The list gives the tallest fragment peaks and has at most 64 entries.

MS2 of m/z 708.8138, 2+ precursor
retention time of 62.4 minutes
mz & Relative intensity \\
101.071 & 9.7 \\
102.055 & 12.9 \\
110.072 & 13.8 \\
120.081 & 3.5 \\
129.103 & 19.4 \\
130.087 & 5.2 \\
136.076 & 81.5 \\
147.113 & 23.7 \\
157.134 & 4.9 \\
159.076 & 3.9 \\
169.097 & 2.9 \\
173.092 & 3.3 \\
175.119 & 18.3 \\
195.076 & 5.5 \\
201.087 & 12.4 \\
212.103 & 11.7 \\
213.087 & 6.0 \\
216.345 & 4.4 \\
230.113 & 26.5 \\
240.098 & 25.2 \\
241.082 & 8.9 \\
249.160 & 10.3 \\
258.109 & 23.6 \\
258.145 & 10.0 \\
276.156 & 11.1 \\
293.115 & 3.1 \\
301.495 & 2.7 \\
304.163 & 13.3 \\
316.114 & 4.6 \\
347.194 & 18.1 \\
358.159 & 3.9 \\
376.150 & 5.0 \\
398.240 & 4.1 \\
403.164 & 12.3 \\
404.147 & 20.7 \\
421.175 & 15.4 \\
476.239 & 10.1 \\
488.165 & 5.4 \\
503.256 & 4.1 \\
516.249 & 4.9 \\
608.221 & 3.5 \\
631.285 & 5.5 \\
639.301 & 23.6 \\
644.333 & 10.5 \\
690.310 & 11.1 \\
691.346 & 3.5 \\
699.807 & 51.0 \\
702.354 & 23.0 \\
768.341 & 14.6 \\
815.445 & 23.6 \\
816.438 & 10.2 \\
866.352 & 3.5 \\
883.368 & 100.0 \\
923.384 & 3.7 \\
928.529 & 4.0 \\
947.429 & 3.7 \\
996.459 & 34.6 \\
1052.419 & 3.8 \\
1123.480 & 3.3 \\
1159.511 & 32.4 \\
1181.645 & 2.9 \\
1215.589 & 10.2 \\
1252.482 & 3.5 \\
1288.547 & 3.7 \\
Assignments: 883.368: y7; 136.076: imm Y; 699.807: prec-H2O²⁺; 996.459: y8; 1159.511: y9; 230.113: a2; 240.098: b2-H2O; 147.113: y1; 639.301: y5; 258.109: b2; 404.147: b3-NH3; 129.103: y1-H2O; 347.194: y3; 421.175: b3; 768.341: y6; 102.055: imm E; 201.087: int(EA); 403.164: b3-H2O; 276.156: y2; 476.239: y4; 258.145: y2-H2O; 101.071: a1; 241.082: b2-NH3; 631.285: b5-H2O; 130.087: y1-NH3; 516.249: b4-H2O; 358.159: int(LN[Deamidated]E); 1052.419: b8-H2O; 1288.547: y10; 923.384: b7-H2O; 1252.482: b10-H2O; 866.352: y7-NH3; 1123.480: b9-H2O; 173.092: int(EA-CO); 293.115: int(EY)
Best hit: QEYLN[Deamidated]EYEAEK
How sure: 0.99
Molecular formula: C62H89N13O25
Precursor mass error: +2.7 ppm
Backbone bonds with an ion: 10 of 10
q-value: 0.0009
Precursor neutral mass: 1415.613 Da
Order not fixed by the main ion series: none

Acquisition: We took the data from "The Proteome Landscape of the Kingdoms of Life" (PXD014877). Sample details: organism: Gallus gallus; fraction: high-pH fraction 7. The proteins were cleaved with trypsin. Fragmentation: HCD; instrument: Q Exactive.